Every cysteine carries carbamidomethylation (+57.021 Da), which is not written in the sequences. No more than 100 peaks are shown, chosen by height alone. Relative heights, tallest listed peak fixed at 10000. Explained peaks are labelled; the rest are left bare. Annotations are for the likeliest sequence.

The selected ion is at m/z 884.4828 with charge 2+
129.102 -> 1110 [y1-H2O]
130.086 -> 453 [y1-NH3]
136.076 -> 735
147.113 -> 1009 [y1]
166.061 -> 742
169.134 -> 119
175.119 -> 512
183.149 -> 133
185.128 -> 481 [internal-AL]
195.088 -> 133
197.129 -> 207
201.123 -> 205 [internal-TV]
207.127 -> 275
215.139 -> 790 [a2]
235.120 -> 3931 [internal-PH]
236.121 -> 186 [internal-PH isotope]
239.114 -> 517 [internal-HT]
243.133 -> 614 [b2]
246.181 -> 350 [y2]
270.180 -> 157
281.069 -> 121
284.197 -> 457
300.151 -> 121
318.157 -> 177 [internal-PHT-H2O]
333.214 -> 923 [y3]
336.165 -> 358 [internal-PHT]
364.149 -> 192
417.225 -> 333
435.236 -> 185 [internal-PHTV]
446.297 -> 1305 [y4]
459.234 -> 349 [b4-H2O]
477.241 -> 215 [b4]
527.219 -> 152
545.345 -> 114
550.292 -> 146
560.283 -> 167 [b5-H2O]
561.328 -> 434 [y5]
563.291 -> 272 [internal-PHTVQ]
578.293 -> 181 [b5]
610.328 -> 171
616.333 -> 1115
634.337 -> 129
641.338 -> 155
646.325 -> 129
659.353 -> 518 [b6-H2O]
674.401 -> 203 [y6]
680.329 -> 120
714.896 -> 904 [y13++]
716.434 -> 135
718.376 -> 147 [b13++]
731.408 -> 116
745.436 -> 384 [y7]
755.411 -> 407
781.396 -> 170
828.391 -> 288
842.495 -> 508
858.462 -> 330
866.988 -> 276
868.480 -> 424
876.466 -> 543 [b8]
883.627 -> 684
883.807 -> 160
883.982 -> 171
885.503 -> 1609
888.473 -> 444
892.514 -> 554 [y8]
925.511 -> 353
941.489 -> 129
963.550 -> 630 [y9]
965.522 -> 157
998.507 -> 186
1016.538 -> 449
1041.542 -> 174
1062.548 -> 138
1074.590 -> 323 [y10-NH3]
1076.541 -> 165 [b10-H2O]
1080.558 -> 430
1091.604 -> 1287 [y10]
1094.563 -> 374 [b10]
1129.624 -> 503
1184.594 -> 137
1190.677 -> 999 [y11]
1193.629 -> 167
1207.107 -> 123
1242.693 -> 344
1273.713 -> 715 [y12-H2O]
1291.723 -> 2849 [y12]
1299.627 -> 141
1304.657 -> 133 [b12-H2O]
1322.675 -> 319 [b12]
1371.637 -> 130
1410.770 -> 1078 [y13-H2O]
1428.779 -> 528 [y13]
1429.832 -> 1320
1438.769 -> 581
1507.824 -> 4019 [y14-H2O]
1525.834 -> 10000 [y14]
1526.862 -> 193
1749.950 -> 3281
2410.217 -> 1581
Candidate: EIPHTVQAFALDISVK - 99%
PTMs: none
Calculated mass: 1766.9567 Da
Matched intensity: 64%
Cleavages seen: 14 of 15
Source protein: NADH dehydrogenase [ubiquinone] 1 alpha subcomplex subunit 6 (NEMVEDRAFT_v1g193830, A7SUW1)
Protein positions: 40-55
Stretches of unproven order: E1-I2

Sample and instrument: Source organism: Nematostella vectensis. Enzymatic digestion was performed using trypsin. Analysis was carried out on Q Exactive. The software merged each recognised isotope cluster into one peak at charge 1.